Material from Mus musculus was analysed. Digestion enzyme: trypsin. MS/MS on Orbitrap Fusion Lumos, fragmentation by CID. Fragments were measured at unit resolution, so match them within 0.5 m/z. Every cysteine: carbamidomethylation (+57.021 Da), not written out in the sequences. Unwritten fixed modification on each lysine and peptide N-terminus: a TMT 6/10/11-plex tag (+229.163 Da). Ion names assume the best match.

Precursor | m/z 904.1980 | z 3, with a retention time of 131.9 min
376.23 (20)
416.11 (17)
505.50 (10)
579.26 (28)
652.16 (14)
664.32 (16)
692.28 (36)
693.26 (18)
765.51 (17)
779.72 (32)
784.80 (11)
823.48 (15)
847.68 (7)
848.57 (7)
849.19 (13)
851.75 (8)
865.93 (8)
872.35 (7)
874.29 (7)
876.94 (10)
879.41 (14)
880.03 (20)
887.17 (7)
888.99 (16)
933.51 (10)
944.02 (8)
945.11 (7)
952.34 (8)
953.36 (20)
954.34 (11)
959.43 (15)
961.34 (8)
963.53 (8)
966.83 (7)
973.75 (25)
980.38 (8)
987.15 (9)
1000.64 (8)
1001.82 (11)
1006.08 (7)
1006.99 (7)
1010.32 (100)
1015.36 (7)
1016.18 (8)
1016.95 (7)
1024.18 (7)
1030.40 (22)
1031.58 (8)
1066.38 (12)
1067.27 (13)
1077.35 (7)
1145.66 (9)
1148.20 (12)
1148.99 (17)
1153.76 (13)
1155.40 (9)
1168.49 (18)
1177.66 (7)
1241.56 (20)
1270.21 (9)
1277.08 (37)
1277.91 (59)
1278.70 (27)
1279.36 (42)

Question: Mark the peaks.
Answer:
376.23,y1
652.16,y3
765.51,y4
953.36,y6
784.80,y10²⁺
1010.32,y14²⁺
1148.20,y16²⁺
416.11,b2
579.26,b3
692.28,b4
779.72,b10²⁺
823.48,b11²⁺
880.03,b12²⁺
973.75,b14²⁺
664.32,a4
693.26,b4+i
954.34,y6+i

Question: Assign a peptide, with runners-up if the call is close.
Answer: GEYLPLLQGKSLGMIFEK, 99%

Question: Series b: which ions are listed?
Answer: b2, b3, b4, b10, b11, b12 and b14.

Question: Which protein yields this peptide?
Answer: Ornithine transcarbamylase, mitochondrial (Otc, P11725), residues 71 to 88.